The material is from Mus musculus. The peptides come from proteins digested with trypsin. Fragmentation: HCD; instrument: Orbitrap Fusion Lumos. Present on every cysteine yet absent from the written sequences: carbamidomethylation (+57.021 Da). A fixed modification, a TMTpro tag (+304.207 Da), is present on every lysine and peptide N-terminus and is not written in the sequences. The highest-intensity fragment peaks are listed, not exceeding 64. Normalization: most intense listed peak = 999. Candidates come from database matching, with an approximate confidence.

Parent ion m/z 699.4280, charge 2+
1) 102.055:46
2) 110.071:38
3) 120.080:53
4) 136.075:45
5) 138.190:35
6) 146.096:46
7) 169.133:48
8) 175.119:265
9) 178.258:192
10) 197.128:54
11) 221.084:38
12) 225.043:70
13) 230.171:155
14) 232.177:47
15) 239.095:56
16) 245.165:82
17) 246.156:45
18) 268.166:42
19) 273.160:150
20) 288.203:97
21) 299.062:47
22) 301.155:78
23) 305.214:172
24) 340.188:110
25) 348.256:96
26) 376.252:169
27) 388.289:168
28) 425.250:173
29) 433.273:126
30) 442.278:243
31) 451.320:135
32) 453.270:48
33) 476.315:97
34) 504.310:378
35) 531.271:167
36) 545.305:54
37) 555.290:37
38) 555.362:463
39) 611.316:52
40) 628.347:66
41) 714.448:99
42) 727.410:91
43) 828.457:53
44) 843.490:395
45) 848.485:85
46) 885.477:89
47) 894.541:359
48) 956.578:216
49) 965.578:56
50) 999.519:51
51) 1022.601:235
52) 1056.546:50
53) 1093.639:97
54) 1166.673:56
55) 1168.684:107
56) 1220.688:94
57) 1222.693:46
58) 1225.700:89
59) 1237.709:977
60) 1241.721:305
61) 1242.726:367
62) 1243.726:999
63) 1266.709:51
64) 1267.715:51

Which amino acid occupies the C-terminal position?
Arginine [R].

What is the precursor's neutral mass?
The m/z less the proton mass (1.00728), all multiplied by 2, is 1396.841 Da.

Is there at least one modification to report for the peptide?
No, nothing to report.

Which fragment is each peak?
y1: 175.119
y2: 246.156
y4: 442.278
y5: 555.362
y8: 894.541
y9: 965.578
y10: 1022.601
b1: 376.252
b2: 433.273
b3: 504.310
b5: 714.448
b6: 843.490
b7: 956.578
y4-17: 425.250
a1: 348.256
a3: 476.315
int. PVA: 268.166
int. PLE: 340.188
int. PLEI: 453.270
Imm-E: 102.055
intact tag: 305.214

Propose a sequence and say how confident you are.
AGAPLEIPVAR 0.99

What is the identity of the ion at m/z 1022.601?
Identity of m/z 1022.601: y10 - the last 10 residues (GAPLEIPVAR), charge 1+.

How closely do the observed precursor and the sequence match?
Compared with the calculated m/z (699.4254), the error amounts to +3.7 ppm.

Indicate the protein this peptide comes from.
Striated muscle-specific serine/threonine-protein kinase (Speg, Q62407), residues 2150 to 2160.